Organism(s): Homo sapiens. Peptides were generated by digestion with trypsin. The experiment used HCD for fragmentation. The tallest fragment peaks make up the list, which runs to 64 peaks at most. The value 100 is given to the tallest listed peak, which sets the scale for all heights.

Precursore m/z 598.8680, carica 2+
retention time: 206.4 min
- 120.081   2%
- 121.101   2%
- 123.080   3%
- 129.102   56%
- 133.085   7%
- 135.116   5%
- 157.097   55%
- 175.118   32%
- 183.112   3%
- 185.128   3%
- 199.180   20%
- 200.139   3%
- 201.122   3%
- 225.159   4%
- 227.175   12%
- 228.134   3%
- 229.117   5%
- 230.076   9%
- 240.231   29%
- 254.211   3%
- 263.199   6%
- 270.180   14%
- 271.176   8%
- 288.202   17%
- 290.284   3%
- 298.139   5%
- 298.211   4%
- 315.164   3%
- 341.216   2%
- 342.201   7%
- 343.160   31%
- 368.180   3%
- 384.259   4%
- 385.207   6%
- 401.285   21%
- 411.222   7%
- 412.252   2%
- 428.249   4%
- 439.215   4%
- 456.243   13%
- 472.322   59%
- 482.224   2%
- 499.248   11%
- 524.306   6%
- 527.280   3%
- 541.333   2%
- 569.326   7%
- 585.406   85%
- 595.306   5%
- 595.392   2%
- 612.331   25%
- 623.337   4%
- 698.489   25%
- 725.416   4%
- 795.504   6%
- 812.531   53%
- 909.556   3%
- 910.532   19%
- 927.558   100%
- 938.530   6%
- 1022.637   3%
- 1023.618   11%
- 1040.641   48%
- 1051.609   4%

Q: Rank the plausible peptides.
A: [+43.0058]-LLDNLLALIR (confident, 99%)

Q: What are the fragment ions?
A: y1 175.118; y2 288.202; y3 401.285; y4 472.322; y5 585.406; y6 698.489; y7 812.531; y8 927.558; y9 1040.641; b1 157.097; b2 270.180; b3 385.207; b4 499.248; b5 612.331; b6 725.416; y2-NH3 271.176; y3-NH3 384.259; y7-NH3 795.504; y8-NH3 910.532; y9-NH3 1023.618; b4-NH3 482.224; b5-NH3 595.306; a1 129.102; int LA 185.128; int LL-CO 199.180; int NL-CO 200.139; int LD-CO 201.122; int LL 227.175; int NL 228.134; int LD 229.117; int DN 230.076; int LLA 298.211; int NLL 341.216; int LDN 343.160; int NLLA 412.252; int LDNL 456.243

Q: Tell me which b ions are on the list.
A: b1, b2, b3, b4, b5 and b6.

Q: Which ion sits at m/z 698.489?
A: The annotation at m/z 698.489 is y6, which stands for the last 6 residues (LLALIR), charge 1+.